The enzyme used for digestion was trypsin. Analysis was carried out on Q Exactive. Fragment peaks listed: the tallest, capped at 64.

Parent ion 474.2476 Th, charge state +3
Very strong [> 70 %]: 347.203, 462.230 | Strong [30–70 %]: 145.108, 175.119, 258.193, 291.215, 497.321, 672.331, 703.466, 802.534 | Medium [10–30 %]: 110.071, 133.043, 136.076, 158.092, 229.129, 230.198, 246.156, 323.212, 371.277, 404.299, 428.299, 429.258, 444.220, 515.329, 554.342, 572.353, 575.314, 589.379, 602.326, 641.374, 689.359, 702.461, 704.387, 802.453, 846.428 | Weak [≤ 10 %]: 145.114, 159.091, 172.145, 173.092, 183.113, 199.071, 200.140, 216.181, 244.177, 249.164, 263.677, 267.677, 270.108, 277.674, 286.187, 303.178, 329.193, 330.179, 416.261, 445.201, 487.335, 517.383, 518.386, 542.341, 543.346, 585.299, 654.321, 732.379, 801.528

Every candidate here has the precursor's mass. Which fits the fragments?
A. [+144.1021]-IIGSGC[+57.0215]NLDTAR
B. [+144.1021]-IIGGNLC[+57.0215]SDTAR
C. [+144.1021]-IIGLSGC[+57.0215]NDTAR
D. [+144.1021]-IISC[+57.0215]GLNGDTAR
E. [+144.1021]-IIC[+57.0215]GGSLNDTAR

Final answer: A, [+144.1021]-IIGSGC[+57.0215]NLDTAR. The b and y ion matches total 13 for A, 7 for B, 7 for C, 6 for D and 8 for E.

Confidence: confident
Assignments: 175.119 [y1], 246.156 [y2], 347.203 [y3], 462.230 [y4], 575.314 [y5], 689.359 [y6], 258.193 [b1], 371.277 [b2], 428.299 [b3], 515.329 [b4], 572.353 [b5], 732.379 [b6], 846.428 [b7], 158.092 [y1-NH3], 229.129 [y2-NH3], 329.193 [y3-H2O], 330.179 [y3-NH3], 444.220 [y4-H2O], 445.201 [y4-NH3], 672.331 [y6-NH3], 497.321 [b4-H2O], 554.342 [b5-H2O], 230.198 [a1], 487.335 [a4], 704.387 [a6], 173.092 [TA internal], 133.043 [immonium C(cam)], 145.108 [whole tag]